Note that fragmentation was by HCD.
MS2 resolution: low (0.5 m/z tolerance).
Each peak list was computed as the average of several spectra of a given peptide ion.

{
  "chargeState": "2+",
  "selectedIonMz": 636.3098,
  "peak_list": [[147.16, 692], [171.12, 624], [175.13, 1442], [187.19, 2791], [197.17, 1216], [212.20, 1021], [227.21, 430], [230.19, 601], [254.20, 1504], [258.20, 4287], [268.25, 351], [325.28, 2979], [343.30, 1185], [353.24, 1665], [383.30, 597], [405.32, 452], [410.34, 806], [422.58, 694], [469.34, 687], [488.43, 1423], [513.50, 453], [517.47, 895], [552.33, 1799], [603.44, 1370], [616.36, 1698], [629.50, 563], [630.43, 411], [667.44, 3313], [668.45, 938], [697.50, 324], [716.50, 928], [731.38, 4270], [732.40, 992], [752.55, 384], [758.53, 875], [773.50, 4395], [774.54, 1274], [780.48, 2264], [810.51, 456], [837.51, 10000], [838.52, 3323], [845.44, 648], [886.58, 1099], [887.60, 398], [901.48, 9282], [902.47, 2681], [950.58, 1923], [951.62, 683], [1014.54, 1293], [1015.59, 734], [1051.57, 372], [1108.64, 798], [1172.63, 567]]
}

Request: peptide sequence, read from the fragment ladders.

Converting the precursor at m/z 636.3098 (2+) to neutral mass gives 1270.605 Da.

y series (read from the C-terminus; start 19.018, water plus a proton):
y1 175.13: +156.11 = R
y3 469.34: +294.21 = a gap (could be F + F, or F + M(+15.99), or M + Y, or M(+15.99) + M(+15.99), in either order)
y4 616.36: +147.02 = a gap consistent with F, or M(+15.99)
y5 731.38: +115.02 = D
y7 901.48: +170.10 = a gap (could be A + V, or G + L/I, in either order)
y8 1014.54: +113.06 = L/I
y10 1172.63: +158.09 = a gap (could be A + S, or G + T, in either order)
From: last y ion; to: whole peptide (MH+); difference: 98.98 = V

The b ions, taken from the N-terminus, build up from a proton (1.007):
b 258.20: +257.19 = a gap (could be A + W, or E + K/Q, or R + T, in either order)
b 950.58: +692.38 = an unresolved gap
Gap from the last b ion to MH+ - H2O: 303.02 = a gap (could be F + R, or M(+15.99) + R, in either order)

Joining the ladders at b 950.58 and y 469.34: 147.30 = a gap consistent with F, or M(+15.99)
Joining the ladders at b 950.58 and y 175.13: 146.91 = F

Sequence with mass gaps: V[158.09 Da]L[170.10 Da]D[147.02 Da][147.30 Da]FR. Leu and Ile weigh the same, so both are written L.

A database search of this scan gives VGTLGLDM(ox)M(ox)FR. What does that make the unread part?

Gap 158.09 -> GT (158.069)
Gap 170.10 -> GL (170.106)
Gap 147.02 -> M(ox) (147.035)
Gap 147.30 -> M(ox) (147.035)
Its calculated mass is 1270.605 Da, and the precursor gives 1270.605.

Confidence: 0.99
Peak identities: 175.13 [y1]; 230.19 [a3]; 258.20 [b3]; 343.30 [a4]; 353.24 [b4-18]; 410.34 [b5-18]; 469.34 [y3]; 513.50 [a6]; 616.36 [y4]; 731.38 [y5]; 732.40 [y5 iso1]; 901.48 [y7]; 902.47 [y7 iso1]; 950.58 [b9]; 951.62 [b9 iso1]; 1014.54 [y8]; 1015.59 [y8 iso1]; 1172.63 [y10]